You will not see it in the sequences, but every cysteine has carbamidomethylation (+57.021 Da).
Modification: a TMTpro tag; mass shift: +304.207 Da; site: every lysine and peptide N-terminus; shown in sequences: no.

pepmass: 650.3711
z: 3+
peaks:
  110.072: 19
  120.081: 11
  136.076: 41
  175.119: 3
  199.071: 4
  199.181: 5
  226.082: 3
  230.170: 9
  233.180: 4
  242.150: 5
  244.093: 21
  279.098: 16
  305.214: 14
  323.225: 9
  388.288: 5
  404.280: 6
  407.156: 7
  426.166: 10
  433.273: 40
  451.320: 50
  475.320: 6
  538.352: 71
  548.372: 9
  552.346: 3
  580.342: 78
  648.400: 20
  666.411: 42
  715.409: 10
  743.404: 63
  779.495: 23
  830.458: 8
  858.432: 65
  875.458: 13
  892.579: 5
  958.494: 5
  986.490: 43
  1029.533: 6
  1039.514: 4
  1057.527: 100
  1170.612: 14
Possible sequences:
#1 QFYDQALLQSK (prob. 99%)
Molecular formula: C77[13C]14H143N17[15N]4O25
Calculated mass: 1948.0915 Da
Mass error: -0.0 ppm
Explained intensity: 88%
Taxon: Python bivittatus
Observed mass: 1948.091 Da
Peak identities:
mz,ion
120.081,imm. F
136.076,imm. Y
242.150,int LQ
244.093,int DQ
279.098,int YD
305.214,tag ion
407.156,int YDQ
426.166,int FYD
433.273,b1
451.320,y1
538.352,y2
552.346,a2
580.342,b2
648.400,y3-H2O
666.411,y3
715.409,a3
743.404,b3
779.495,y4
858.432,b4
892.579,y5
958.494,a5
986.490,b5
1029.533,a6
1039.514,b6-H2O
1057.527,b6
1170.612,b7

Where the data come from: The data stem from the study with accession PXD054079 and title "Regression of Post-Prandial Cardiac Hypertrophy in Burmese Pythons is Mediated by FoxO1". Sample source (organism): Python bivittatus. The sample: material: heart ventricle tissue; mixed: pooled feeding timepoints (TMT multiplex). Proteolysis: trypsin. Source instrument: Q Exactive HF-X. Multiply charged fragments may be listed at their singly charged m/z, since the data were charge-deconvoluted.